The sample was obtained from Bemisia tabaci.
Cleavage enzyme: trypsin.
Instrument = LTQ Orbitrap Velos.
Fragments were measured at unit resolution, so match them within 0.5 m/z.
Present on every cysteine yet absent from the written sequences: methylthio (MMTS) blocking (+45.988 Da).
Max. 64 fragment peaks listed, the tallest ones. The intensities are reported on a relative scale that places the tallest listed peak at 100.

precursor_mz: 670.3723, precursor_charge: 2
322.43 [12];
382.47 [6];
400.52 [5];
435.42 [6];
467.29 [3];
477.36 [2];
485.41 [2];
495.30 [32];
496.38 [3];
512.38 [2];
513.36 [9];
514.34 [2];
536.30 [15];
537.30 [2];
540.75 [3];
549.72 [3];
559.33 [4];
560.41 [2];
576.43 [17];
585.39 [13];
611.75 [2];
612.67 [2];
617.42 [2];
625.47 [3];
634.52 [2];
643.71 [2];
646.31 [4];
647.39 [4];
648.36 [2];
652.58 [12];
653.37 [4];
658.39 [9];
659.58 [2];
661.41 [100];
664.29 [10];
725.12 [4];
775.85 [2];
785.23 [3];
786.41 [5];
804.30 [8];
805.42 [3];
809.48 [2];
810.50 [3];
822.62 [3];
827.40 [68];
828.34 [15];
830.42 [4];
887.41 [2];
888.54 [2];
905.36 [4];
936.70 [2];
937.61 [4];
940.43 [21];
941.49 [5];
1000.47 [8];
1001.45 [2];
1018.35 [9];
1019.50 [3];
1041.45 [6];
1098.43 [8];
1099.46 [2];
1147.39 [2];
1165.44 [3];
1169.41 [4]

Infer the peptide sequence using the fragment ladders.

The precursor has m/z 670.3723 and charge 2+, which gives a neutral mass of 1338.730 Da.

The y series goes from the C-terminus, and its starting value is water plus a proton (19.018):
y? 536.30: +517.28 = unidentified residues
y? 664.29: +127.99 = K/Q
y? 827.40: +163.11 = Y
y? 940.43: +113.03 = L/I
y? 1041.45: +101.02 = T
y? 1098.43: +56.98 = G
y? 1169.41: +70.98 = A
Taking the last y ion from MH+ leaves 170.33 = a gap that could be A + V, or G + L/I

b ladder from the N-terminus, baseline proton = 1.007:
b? 513.36: +512.35 = unidentified residues
b? 804.30: +290.94 = a gap that could be K/Q + Y
b? 905.36: +101.06 = T
b? 1018.35: +112.99 = L/I
b? 1165.44: +147.09 = F
The whole peptide (MH+ - H2O) lies 156.29 above the last b ion, matching R

Putting the steps together: {170.33}AGTLY(K/Q)TLFR. This is not a full sequence. Mass does not tell L from I, so L stands for either.

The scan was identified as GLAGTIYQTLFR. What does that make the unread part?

GL weighs 170.106, for the gap of 170.33.
Total: 1338.730 Da calculated, 1338.730 Da from the precursor.

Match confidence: 99%
Annotation: b6-H2O (495.30), b6-H2O+i (496.38), b6 (513.36), b6+i (514.34), y4 (536.30), y4+i (537.30), y9²⁺ (549.72), y10-H2O²⁺ (576.43), y10²⁺ (585.39), y5-H2O (646.31), b7-H2O (658.39), b7-H2O+i (659.58), precursor-H2O²⁺ (661.41), y5 (664.29), b8-H2O (786.41), b8 (804.30), b8+i (805.42), y6-H2O (809.48), y6 (827.40), y6+i (828.34), b9-H2O (887.41), b9-H2O+i (888.54), b9 (905.36), y7 (940.43), y7+i (941.49), b10-H2O (1000.47), b10 (1018.35), b10+i (1019.50), y8 (1041.45), y9 (1098.43), y9+i (1099.46), b11 (1165.44), y10 (1169.41)